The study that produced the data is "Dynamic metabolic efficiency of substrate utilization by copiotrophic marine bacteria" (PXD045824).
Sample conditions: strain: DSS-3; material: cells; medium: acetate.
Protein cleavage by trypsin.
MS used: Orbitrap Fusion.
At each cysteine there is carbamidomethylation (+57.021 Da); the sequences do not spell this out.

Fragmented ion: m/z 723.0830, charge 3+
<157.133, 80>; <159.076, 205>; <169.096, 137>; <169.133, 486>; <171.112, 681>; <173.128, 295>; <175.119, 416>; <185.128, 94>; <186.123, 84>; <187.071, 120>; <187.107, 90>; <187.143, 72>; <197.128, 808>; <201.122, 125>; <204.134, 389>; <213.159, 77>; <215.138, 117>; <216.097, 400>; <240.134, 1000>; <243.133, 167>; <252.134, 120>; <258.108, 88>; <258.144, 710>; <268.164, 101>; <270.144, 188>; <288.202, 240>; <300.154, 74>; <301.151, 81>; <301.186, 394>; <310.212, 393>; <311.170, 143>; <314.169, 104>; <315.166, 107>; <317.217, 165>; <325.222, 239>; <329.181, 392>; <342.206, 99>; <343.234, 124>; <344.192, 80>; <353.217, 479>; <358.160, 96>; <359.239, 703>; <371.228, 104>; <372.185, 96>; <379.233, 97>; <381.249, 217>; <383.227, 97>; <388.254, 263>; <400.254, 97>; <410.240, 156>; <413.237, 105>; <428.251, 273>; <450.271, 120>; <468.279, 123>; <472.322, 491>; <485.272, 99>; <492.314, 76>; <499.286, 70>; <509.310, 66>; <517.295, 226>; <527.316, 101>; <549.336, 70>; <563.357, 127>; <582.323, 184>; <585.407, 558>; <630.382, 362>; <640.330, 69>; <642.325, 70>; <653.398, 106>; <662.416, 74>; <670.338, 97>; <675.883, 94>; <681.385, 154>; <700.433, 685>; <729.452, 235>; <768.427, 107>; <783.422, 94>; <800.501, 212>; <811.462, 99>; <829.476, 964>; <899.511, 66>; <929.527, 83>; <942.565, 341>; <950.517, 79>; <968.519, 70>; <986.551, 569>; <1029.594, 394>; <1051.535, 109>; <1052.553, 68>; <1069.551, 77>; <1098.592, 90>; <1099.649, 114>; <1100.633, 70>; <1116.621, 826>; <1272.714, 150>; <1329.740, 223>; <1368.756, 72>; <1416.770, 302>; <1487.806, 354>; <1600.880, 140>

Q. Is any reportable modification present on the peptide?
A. Modifications to report: none.

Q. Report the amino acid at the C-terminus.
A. Arginine, symbol R.

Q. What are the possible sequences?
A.
- AVSIPVIASGGVSSLEDLIALR (confident)

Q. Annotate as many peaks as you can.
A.
157.133: internal IA-CO
169.096: internal VS-H2O
169.133: internal PV-CO
171.112: b(2)
173.128: internal SI-CO
175.119: y(1)
185.128: internal IA
187.107: internal VS
197.128: internal PV
201.122: internal SI
213.159: internal VI
215.138: internal LE-CO
240.134: b(3)-H2O
243.133: internal LE
258.144: b(3)
288.202: y(2)
301.151: internal SGGV
310.212: internal IPV
342.206: y(6)-NH3 2+
343.234: a(4)
353.217: b(4)-H2O
358.160: internal LED
359.239: y(3)
371.228: b(4)
381.249: internal PVIA
413.237: internal DLIA
450.271: b(5)-H2O
468.279: b(5)
472.322: y(4)
549.336: b(6)-H2O
585.407: y(5)
662.416: b(7)-H2O
700.433: y(6)
811.462: y(7)-H2O
829.476: y(7)
942.565: y(8)
1029.594: y(9)
1116.621: y(10)
1272.714: y(12)
1329.740: y(13)
1416.770: y(14)
1487.806: y(15)
1600.880: y(16)
Apparently also in the isolation window: SAGIVVADSPATLGEAVLEAIGK [z=3] - b(2) 159.076, y(2) 204.134, b(3) 216.097, y(3) 317.217, b(4) 329.181, y(4) 388.254, b(5) 428.251, y(5) 517.295, b(6) 527.316, y(6) 630.382, y(7) 729.452, y(9) 929.527, y(10) 986.551, b(12) 1069.551